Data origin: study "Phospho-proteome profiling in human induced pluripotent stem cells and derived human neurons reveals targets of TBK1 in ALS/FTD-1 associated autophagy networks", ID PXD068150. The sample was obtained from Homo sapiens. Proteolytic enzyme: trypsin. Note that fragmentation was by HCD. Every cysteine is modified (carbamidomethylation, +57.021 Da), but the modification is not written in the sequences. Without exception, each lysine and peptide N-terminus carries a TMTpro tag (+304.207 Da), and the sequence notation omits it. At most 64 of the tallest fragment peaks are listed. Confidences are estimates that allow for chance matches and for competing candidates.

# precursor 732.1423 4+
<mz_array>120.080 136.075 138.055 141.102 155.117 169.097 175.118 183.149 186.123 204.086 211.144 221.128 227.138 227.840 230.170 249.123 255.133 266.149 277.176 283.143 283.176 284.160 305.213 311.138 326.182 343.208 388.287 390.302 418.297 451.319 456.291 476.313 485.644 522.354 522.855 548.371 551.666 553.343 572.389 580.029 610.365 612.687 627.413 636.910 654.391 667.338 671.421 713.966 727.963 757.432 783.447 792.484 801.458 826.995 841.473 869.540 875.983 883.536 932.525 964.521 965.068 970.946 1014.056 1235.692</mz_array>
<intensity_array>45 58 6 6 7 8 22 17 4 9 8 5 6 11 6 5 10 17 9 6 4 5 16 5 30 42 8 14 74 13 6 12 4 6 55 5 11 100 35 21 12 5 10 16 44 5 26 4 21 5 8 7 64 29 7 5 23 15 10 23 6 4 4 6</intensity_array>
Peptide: LPPKVES[+79.9663]LES[+79.9663]LYFTPIPAR
Est. probability: 0.99
Could also be: n/a
Molecular formula: C118[13C]14H213N25[15N]4O40P2
Calculated monoisotopic mass: 2924.5351 Da
Precursor error: +1.7 ppm
Share of listed intensity explained: 76%
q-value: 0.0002
Source protein: Nuclear mitotic apparatus protein 1 (NUMA1, Q14980)
Stretches of unproven order: P2-K4, S7-E9, S10-L11, P17-A18
What each peak is:
120.080	Imm-F
136.075	Imm-Y
141.102	internal PA-CO
169.097	internal PA
175.118	y1
183.149	internal PI-CO
211.144	internal PI
221.128	internal FT-CO
249.123	internal FT
277.176	y5++
283.143	internal YF-CO
305.213	whole tag
311.138	internal YF
326.182	y3-NH3
343.208	y3
390.302	a1
418.297	b1
456.291	y4
522.855	b4++
553.343	y5
572.389	b5++
627.413	internal PPK
636.910	b6++
654.391	y6
671.421	b7-H3PO4++
727.963	b8-H3PO4++
783.447	y7-H2O
792.484	b9-H3PO4++
801.458	y7
841.473	b9++
875.983	b10-H3PO4++
932.525	b11-H3PO4++
964.521	y8
1014.056	b12-H3PO4++